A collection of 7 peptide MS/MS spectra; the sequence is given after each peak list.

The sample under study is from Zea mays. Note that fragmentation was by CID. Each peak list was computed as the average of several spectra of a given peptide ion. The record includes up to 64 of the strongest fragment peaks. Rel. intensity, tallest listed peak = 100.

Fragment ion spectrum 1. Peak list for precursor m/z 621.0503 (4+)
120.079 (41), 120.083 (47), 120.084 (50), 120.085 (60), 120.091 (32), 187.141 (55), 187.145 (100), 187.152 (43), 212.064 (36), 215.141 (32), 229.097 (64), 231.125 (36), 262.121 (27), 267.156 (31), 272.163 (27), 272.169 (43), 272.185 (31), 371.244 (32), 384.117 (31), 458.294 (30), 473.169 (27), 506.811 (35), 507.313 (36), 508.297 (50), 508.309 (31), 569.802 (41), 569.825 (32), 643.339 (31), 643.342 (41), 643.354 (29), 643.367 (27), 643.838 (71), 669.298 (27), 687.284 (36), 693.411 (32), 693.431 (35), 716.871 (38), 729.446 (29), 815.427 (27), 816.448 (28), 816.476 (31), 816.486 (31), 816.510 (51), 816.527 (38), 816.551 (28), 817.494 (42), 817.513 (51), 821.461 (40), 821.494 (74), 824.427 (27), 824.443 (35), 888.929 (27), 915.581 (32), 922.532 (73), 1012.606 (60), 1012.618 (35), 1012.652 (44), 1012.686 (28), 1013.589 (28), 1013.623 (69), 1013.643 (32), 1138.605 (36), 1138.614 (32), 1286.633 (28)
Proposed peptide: TIGGGDDAFNTFFSETGAGKHVPR
Confidence in the match: very strong
Residues whose order the peaks leave open: T1-I2, G4-A8, N10-T11, S14-E15, G17-A18, G19-K20, P23-R24
Peaks accounted for:
- 120.079: F immonium
- 187.145: a(2)
- 215.141: b(2)
- 272.163: b(3)
- 272.169: y(2)
- 371.244: y(3)
- 508.297: y(4)
- 569.802: y(11)(2+)
- 643.339: y(12)(2+)
- 669.298: b(8)-H2O
- 687.284: b(8)
- 693.411: y(6)
- 716.871: y(13)(2+)
- 815.427: y(15)-H2O(2+)
- 821.461: y(8)
- 824.427: y(15)(2+)
- 888.929: y(16)-H2O(2+)
- 922.532: y(9)
- 1138.605: y(11)

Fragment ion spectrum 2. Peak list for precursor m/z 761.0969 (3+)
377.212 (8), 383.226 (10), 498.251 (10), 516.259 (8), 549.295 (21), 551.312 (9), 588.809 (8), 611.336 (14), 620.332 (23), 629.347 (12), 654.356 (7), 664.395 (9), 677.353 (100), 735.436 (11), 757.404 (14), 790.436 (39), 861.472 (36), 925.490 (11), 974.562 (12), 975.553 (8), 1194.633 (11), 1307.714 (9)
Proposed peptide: SLLDSIQPAPTALLALGAATTTR
Confidence in the match: very strong
Residues whose order the peaks leave open: S1-S5, P8-A9, P10-A12, A19-T20, T21-R23
Peaks accounted for:
- 377.212: y(3)
- 383.226: int. PTAL
- 498.251: b(5)-H2O
- 516.259: b(5)
- 549.295: y(5)
- 551.312: int. PAPTAL
- 611.336: b(6)-H2O
- 620.332: y(6)
- 629.347: b(6)
- 677.353: y(7)
- 757.404: b(7)
- 790.436: y(8)
- 861.472: y(9)
- 925.490: b(9)
- 974.562: y(10)
- 975.553: y(10) iso1
- 1194.633: b(12)
- 1307.714: b(13)

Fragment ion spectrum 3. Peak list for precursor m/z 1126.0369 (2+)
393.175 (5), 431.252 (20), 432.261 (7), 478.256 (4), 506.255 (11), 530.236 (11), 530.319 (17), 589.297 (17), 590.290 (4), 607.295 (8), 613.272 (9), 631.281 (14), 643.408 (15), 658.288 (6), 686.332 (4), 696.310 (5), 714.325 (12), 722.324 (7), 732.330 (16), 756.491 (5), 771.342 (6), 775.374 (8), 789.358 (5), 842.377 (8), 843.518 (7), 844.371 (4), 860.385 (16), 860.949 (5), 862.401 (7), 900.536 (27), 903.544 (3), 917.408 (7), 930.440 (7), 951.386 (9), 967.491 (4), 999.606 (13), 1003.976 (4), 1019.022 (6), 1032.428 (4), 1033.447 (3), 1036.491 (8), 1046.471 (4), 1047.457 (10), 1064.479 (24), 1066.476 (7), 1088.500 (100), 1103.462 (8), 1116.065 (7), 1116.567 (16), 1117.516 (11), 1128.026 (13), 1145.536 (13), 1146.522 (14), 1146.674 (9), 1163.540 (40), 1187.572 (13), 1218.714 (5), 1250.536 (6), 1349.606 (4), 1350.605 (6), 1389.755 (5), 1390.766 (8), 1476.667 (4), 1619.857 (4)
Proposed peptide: SSAFLTDDNLVPESWWVER
Confidence in the match: very strong
Residues whose order the peaks leave open: S1-F4, D8-N9, P12-E13, W16-R19
Peaks accounted for:
- 393.175: b(4)
- 478.256: a(5)
- 506.255: b(5)
- 589.297: y(4)
- 590.290: y(4) iso1
- 607.295: b(6)
- 722.324: b(7)
- 775.374: y(5)
- 862.401: y(6)
- 951.386: b(9)
- 1036.491: a(10)
- 1046.471: b(10)-H2O
- 1047.457: b(10)-NH3
- 1064.479: b(10)
- 1088.500: y(8)
- 1117.516: prec-NH3(2+)
- 1145.536: b(11)-H2O
- 1146.522: b(11)-NH3
- 1163.540: b(11)
- 1187.572: y(9)
- 1476.667: b(14)

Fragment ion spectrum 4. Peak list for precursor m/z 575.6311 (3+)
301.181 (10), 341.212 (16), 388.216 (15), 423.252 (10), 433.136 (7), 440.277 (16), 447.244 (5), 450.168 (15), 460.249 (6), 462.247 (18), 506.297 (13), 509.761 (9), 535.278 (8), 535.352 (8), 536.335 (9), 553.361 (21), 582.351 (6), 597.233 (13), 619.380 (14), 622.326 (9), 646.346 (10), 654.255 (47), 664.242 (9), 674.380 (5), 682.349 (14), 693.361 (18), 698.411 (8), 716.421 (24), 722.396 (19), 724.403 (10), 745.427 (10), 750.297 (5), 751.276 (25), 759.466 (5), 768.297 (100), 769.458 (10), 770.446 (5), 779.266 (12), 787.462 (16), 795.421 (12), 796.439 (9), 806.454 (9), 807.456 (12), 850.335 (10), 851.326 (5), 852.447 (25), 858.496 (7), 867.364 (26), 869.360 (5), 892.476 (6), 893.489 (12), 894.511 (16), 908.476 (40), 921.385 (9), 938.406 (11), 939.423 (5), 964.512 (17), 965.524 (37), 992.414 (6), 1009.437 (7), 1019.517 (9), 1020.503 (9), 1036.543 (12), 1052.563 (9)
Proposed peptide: QIVVIYAAVNGFC(+57.02)DR
Confidence in the match: very strong
Residues whose order the peaks leave open: Q1-V3, C13-R15
Peaks accounted for:
- 341.212: b(3)
- 423.252: b(4)-NH3
- 433.136: y(3)-NH3
- 440.277: b(4)
- 450.168: y(3)
- 535.352: b(5)-H2O
- 536.335: b(5)-NH3
- 553.361: b(5)
- 597.233: y(4)
- 654.255: y(5)
- 698.411: b(6)-H2O
- 716.421: b(6)
- 751.276: y(6)-NH3
- 759.466: a(7)
- 768.297: y(6)
- 769.458: b(7)-H2O
- 787.462: b(7)
- 850.335: y(7)-NH3
- 851.326: y(7)-NH3 iso1
- 858.496: b(8)
- 867.364: y(7)
- 938.406: y(8)
- 939.423: y(8) iso1
- 992.414: y(9)-NH3
- 1009.437: y(9)

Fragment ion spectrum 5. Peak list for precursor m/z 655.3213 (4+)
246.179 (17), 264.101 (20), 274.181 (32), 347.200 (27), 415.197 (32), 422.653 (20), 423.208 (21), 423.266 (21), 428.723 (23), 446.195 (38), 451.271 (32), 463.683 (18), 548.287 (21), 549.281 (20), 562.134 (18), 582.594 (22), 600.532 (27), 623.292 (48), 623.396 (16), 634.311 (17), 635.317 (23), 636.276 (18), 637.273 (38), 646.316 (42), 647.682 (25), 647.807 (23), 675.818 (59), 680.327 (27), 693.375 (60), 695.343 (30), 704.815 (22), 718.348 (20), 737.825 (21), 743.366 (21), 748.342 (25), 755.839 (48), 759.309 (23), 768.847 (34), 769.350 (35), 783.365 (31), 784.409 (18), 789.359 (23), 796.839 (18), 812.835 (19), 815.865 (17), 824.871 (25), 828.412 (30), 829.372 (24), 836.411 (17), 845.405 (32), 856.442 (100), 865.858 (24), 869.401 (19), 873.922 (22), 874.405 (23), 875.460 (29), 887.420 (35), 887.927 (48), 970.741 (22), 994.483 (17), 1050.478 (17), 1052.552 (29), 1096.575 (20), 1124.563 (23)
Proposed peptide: SLLHIEYPEWPDHGVPNSSADVR
Confidence in the match: strong
Residues whose order the peaks leave open: S1-H4, I5-E6, P8-E9, P11-V15, S18-D21, V22-R23
Peaks accounted for:
- 274.181: y(2)
- 347.200: b(6)(2+)
- 423.208: y(8)(2+)
- 423.266: a(4)
- 428.723: b(7)(2+)
- 451.271: b(4)
- 634.311: y(6)
- 675.818: y(13)(2+)
- 693.375: b(6)
- 748.342: y(7)
- 768.847: y(14)(2+)
- 769.350: y(14)(2+) iso1
- 824.871: y(15)-NH3(2+)
- 845.405: y(8)
- 856.442: b(7)
- 887.420: b(15)(2+)
- 887.927: b(15)(2+) iso1

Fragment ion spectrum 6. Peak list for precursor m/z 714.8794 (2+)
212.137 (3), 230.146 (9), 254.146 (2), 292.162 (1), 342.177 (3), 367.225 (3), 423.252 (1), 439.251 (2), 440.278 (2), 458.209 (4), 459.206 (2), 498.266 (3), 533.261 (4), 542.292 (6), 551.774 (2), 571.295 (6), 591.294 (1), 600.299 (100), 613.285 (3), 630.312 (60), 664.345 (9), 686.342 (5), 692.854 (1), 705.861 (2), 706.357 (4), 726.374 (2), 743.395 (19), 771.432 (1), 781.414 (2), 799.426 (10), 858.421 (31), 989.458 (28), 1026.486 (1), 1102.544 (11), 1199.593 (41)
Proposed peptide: TKPLMDLPGATER
Confidence in the match: very strong
Residues whose order the peaks leave open: G9-R13
Peaks accounted for:
- 212.137: b(2)-H2O
- 230.146: b(2)
- 342.177: int. PLM
- 423.252: b(4)-NH3
- 440.278: b(4)
- 533.261: y(5)
- 551.774: y(10)(2+)
- 591.294: y(11)-H2O(2+)
- 600.299: y(11)(2+)
- 613.285: y(6)-NH3
- 630.312: y(6)
- 664.345: y(12)(2+)
- 686.342: b(6)
- 705.861: prec-H2O(2+)
- 706.357: prec-NH3(2+)
- 726.374: y(7)-NH3
- 743.395: y(7)
- 771.432: a(7)
- 781.414: b(7)-H2O
- 799.426: b(7)
- 858.421: y(8)
- 989.458: y(9)
- 1102.544: y(10)
- 1199.593: y(11)

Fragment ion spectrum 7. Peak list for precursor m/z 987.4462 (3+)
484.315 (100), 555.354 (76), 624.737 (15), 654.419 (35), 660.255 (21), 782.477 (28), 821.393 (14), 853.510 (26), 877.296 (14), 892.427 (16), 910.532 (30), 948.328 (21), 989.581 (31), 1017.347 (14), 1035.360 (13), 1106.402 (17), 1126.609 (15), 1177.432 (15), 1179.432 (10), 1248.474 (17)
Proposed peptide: SEASEEEDASAAAAAGEEEDTGAQVAPIVR
Confidence in the match: strong
Residues whose order the peaks leave open: S1-D8, A15-E19, D20-T21, P27-R30
Peaks accounted for:
- 484.315: y(4)
- 555.354: y(5)
- 654.419: y(6)
- 782.477: y(7)
- 821.393: y(16)(2+)
- 853.510: y(8)
- 877.296: b(8)
- 892.427: y(18)(2+)
- 910.532: y(9)
- 948.328: b(9)
- 1017.347: b(10)-H2O
- 1035.360: b(10)
- 1106.402: b(11)
- 1126.609: y(11)
- 1177.432: b(12)
- 1248.474: b(13)